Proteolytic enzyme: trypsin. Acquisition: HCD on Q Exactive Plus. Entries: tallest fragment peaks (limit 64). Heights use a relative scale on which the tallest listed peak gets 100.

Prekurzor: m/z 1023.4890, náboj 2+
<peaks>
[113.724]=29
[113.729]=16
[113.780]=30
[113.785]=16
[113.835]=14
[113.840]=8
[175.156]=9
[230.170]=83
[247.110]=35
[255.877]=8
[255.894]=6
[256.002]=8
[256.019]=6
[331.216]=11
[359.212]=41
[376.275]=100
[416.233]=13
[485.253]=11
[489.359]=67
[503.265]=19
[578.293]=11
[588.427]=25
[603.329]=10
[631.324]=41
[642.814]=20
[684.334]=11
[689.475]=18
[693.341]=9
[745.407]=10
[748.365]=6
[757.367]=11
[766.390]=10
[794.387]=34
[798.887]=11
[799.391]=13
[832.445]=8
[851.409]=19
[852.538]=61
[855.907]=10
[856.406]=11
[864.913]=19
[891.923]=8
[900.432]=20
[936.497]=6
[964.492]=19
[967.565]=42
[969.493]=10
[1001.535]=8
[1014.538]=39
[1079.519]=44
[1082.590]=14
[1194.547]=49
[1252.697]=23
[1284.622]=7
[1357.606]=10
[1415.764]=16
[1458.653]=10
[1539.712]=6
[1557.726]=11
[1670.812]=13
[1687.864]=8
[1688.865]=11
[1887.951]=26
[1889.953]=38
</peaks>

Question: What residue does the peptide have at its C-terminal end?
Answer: That is methionine (M).

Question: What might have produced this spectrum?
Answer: [TMT6plex]-LAAMESHWETQTNAPM
Conf.: 99%

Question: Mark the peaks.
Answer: 230.170 (intact tag), 247.110 (y2), 578.293 (b8++), 642.814 (b9++), 684.334 (b10-H2O++), 693.341 (b10++), 745.407 (b5), 748.365 (b11-H2O++), 757.367 (b11++), 798.887 (b12-H2O++), 799.391 (b12-H2O++ isotope), 832.445 (b6), 855.907 (b13-H2O++), 856.406 (b13-NH3++), 864.913 (b13++), 891.923 (b14-NH3++), 900.432 (b14++), 969.493 (b7), 1284.622 (b9)